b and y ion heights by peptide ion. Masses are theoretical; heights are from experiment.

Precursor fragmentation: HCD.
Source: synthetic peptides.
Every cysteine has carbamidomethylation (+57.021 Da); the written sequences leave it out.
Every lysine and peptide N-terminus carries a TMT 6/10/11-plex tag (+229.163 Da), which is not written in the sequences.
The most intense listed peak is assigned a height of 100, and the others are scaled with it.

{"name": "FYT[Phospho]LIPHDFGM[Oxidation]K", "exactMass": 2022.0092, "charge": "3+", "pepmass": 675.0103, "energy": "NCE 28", "mz": [1076.540, 979.487, 947.484, 842.428, 834.400, 727.401, 722.349, 651.858, 648.815, 595.315, 591.302, 580.333, 540.302, 538.773, 523.311, 490.247, 377.239, 376.276], "height": [4, 2, 21, 10, 2, 8, 2, 3, 5, 3, 2, 9, 2, 100, 1, 6, 1, 5], "annotation": ["y(7)", "y(6)", "b(5)", "y(5)", "b(4)", "y(4)", "b(9)++", "y(9)++", "b(8)++", "y(8)++", "b(7)++", "y(3)", "b(2)", "y(7)++", "y(2)", "y(6)++", "b(1)", "y(1)"]}

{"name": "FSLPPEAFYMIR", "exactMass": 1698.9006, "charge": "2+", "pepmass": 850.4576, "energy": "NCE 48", "mz": [1123.560, 1026.508, 971.540, 929.455, 900.503, 800.412, 729.375, 674.407, 582.307, 577.355, 464.271, 419.243, 377.239, 288.203, 175.119], "height": [11, 5, 5, 4, 8, 19, 6, 7, 5, 78, 100, 8, 92, 9, 59], "annotation": ["y(9)", "y(8)", "b(7)", "y(7)", "b(6)", "y(6)", "y(5)", "b(4)", "y(4)", "b(3)", "b(2)", "y(3)", "b(1)", "y(2)", "y(1)"]}

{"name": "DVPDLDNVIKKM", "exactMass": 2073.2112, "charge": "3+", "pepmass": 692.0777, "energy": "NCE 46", "mz": [1097.568, 998.499, 977.658, 884.456, 864.574, 815.984, 769.429, 709.944, 656.345, 653.402, 595.888, 541.318, 538.867, 507.316, 489.333, 444.266, 432.791, 345.197], "height": [3, 6, 3, 9, 5, 3, 2, 2, 25, 1, 5, 1, 3, 11, 2, 33, 2, 100], "annotation": ["b(8)", "b(7)", "y(4)", "b(6)", "y(3)", "y(10)++", "b(5)", "y(8)++", "b(4)", "y(7)++", "y(6)++", "b(3)", "y(5)++", "y(2)", "y(4)++", "b(2)", "y(3)++", "b(1)"]}

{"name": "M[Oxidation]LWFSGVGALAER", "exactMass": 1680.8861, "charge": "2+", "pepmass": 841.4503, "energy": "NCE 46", "mz": [1305.695, 1192.611, 1123.581, 1006.532, 967.491, 910.469, 859.463, 823.437, 772.431, 715.410, 676.369, 616.341, 559.320, 490.290, 488.283, 377.206, 375.199, 304.162, 175.119], "height": [9, 13, 1, 20, 5, 2, 20, 3, 25, 6, 7, 13, 6, 8, 8, 27, 12, 9, 100], "annotation": ["y(12)", "y(11)", "b(8)", "y(10)", "b(6)", "b(5)", "y(9)", "b(4)", "y(8)", "y(7)", "b(3)", "y(6)", "y(5)", "b(2)", "y(4)", "b(1)", "y(3)", "y(2)", "y(1)"]}

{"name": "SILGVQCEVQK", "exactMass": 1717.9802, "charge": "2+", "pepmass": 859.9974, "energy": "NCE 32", "mz": [1402.793, 1343.719, 1289.708, 1215.661, 1176.624, 1119.603, 1116.592, 1020.535, 987.549, 892.476, 827.519, 732.445, 699.460, 603.403, 600.392, 543.370, 504.334, 430.286, 376.276, 317.202], "height": [17, 19, 45, 29, 93, 15, 38, 54, 11, 40, 40, 24, 62, 34, 62, 90, 55, 83, 100, 52], "annotation": ["y(10)", "b(10)", "y(9)", "b(9)", "y(8)", "y(7)", "b(8)", "y(6)", "b(7)", "y(5)", "b(6)", "y(4)", "b(5)", "y(3)", "b(4)", "b(3)", "y(2)", "b(2)", "y(1)", "b(1)"]}

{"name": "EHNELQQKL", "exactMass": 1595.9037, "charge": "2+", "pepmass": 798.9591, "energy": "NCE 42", "mz": [1238.705, 1108.558, 1101.646, 980.500, 858.561, 852.441, 745.477, 739.357, 617.418, 610.315, 496.272, 489.360, 359.213], "height": [18, 16, 25, 43, 29, 33, 43, 82, 23, 50, 53, 37, 100], "annotation": ["y(8)", "b(7)", "y(7)", "b(6)", "y(5)", "b(5)", "y(4)", "b(4)", "y(3)", "b(3)", "b(2)", "y(2)", "b(1)"]}

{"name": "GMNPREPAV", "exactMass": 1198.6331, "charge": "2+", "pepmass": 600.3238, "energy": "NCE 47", "mz": [913.456, 782.416, 668.373, 629.328, 571.320, 532.275, 506.266, 457.739, 418.232, 415.219, 393.218, 287.192, 286.176, 189.123, 118.086], "height": [1, 2, 15, 9, 1, 100, 3, 4, 38, 1, 26, 20, 21, 11, 3], "annotation": ["y(8)", "y(7)", "y(6)", "b(4)", "y(5)", "b(3)", "b(7)++", "b(6)++", "b(2)", "y(4)", "b(5)++", "b(1)", "y(3)", "y(2)", "y(1)"]}